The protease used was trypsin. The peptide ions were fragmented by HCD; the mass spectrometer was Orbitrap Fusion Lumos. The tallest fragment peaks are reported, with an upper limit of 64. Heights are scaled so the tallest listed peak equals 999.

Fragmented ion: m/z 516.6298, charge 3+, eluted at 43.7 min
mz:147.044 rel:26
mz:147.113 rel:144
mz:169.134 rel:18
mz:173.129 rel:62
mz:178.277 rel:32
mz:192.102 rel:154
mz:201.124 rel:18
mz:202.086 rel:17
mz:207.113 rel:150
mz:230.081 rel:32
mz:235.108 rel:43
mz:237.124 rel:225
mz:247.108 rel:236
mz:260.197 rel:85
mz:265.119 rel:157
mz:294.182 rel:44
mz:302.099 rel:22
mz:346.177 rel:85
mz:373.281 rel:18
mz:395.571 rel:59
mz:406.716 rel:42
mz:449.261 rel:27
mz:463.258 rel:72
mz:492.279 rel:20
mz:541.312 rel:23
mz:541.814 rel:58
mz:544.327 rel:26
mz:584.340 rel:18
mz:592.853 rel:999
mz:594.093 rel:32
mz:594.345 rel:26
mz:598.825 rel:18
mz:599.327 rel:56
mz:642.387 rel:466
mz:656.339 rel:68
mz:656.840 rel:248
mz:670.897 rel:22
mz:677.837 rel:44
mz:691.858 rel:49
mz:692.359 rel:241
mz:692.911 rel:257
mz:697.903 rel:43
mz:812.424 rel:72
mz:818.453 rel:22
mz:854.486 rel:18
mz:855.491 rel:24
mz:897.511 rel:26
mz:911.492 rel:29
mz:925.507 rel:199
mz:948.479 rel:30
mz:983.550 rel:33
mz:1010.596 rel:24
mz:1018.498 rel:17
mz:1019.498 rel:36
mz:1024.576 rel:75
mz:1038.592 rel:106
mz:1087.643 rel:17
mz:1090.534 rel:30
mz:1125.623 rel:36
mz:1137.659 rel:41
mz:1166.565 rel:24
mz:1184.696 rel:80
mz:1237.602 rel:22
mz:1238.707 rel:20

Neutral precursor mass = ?
The neutral mass is 1546.868 Da, from (m/z − 1.00728) × 3.

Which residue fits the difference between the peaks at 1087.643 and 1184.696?
They sit 97.053 apart, and that matches proline (P) (residue mass 97.053).

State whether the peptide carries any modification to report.
No reportable modification.

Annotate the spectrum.
147.113 is y1+, 260.197 is y2+, 373.281 is y3+, 1087.643 is y9+, 544.327 is y9++, 1184.696 is y10+, 592.853 is y10++, 395.571 is y10+++, 642.387 is y11++, 692.911 is y12++, 265.119 is b2+, 584.340 is y10-NH3++, 247.108 is b2-H2O+, 346.177 is b3-H2O+, 237.124 is a2+, 173.129 is TV-CO internal, 201.124 is TV internal

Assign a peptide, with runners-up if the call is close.
1. YTVPVMRAAWLIK, 99%